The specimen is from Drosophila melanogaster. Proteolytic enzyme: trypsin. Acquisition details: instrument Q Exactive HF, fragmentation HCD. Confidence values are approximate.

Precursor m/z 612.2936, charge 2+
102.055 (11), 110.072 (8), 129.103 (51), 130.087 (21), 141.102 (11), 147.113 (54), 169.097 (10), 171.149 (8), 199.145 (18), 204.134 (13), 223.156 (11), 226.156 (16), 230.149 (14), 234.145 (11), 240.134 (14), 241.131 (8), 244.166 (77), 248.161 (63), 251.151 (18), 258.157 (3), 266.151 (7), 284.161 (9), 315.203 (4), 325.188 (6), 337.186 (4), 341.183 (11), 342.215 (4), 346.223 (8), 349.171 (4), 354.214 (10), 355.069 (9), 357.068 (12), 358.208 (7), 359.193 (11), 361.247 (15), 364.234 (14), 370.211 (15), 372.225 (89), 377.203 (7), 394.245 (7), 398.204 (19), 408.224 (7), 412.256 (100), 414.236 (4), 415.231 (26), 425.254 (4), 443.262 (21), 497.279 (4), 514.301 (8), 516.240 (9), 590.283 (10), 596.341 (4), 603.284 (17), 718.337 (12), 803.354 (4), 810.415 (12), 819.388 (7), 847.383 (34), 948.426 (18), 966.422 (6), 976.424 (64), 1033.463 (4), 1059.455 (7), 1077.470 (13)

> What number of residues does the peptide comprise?
10 residues.

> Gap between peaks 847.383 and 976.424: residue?
The gap is 129.041, which matches glutamate (E), residue mass 129.043.

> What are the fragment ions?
[(102.055, "imm. E"), (129.103, "y1-H2O"), (130.087, "y1-NH3"), (147.113, "y1"), (230.149, "y2-H2O"), (241.131, "b2-NH3"), (248.161, "y2"), (258.157, "b2"), (359.193, "y3-H2O"), (377.203, "y3"), (516.240, "b4"), (603.284, "p-H2O(2+)"), (718.337, "b6"), (819.388, "a7"), (847.383, "b7"), (948.426, "a8"), (966.422, "y8"), (976.424, "b8"), (1059.455, "b9-H2O"), (1077.470, "b9")]

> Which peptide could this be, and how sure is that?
{"TREETTEETK": "99%"}

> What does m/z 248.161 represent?
Ion y2 is the peak at m/z 248.161: the last 2 residues (TK), charge 1+.

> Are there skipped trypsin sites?
After R2; 1 in total.

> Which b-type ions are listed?
b2, b4, b6, b7, b8 and b9.

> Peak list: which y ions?
y1, y2, y3 and y8.